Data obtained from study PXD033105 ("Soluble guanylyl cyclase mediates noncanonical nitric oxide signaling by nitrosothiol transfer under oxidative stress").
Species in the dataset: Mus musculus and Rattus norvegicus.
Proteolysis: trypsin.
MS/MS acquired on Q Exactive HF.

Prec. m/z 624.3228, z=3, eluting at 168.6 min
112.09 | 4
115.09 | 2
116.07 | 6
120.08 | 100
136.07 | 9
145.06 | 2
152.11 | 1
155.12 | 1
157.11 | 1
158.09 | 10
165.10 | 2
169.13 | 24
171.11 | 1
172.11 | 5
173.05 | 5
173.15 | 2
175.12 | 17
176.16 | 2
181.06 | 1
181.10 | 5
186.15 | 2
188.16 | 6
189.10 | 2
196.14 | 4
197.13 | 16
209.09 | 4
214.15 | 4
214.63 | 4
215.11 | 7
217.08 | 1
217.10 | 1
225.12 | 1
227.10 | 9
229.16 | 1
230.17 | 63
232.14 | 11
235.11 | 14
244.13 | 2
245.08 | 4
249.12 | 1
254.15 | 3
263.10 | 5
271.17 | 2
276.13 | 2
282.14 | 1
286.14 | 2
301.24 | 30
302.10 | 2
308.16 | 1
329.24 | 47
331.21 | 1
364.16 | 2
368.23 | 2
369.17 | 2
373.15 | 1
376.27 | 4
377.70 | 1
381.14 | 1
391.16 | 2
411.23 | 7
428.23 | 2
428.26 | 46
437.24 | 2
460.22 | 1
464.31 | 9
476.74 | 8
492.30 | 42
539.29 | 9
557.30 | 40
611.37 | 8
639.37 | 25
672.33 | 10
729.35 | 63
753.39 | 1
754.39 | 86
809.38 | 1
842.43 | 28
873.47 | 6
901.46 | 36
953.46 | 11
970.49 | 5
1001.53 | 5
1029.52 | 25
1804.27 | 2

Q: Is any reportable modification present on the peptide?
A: Yes, this peptide carries a TMT 6/10/11-plex tag on the N-terminus.

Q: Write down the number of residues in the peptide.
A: Length: 14 residues.

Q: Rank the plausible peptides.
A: [+229.1629]-VYFDFQIGDEPVGR 99%

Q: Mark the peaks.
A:
- imm. F, 120.08
- b4, 754.39
- y7, 729.35
- intact tag, 230.17
- b1, 329.24
- y4, 428.26
- b2, 492.30
- y5, 557.30
- b5, 901.46
- a1, 301.24
- y8, 842.43
- b6, 1029.52
- b3, 639.37
- int. PV-CO, 169.13
- y1, 175.12
- int. PV, 197.13
- int. FD-CO, 235.11
- y2, 232.14
- y9-NH3, 953.46
- y6, 672.33
- y1-NH3, 158.09
- y5-H2O, 539.29
- imm. Y, 136.07
- int. EP, 227.10
- a2, 464.31
- y9-H2O++, 476.74
- a3, 611.37
- y2-NH3, 215.11
- y4-NH3, 411.23
- a5, 873.47
- int. GD, 173.05
- y9, 970.49
- int. FD, 263.10
- a6, 1001.53
- int. EP-H2O, 209.09
- int. DE, 245.08
- y4++, 214.63
- imm. R-NH3, 112.09
- int. PVG, 254.15
- int. GDE, 302.10
- int. FQ, 276.13
- int. IGD, 286.14
- int. DFQ, 391.16
- int. GD-CO, 145.06
- y3, 331.21
- int. DE-CO, 217.08
- y1-H2O, 157.11
- int. IG, 171.11

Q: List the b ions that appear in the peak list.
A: b1, b2, b3, b4, b5 and b6.

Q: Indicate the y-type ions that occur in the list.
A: y1, y2, y3, y4, y5, y6, y7, y8 and y9.

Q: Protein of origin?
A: Peptidyl-prolyl cis-trans isomerase B (Ppib, P24368, Rattus norvegicus), residues 46 to 59.

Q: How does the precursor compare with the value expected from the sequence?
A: The m/z calculates to 624.3227, so the error is +0.1 ppm.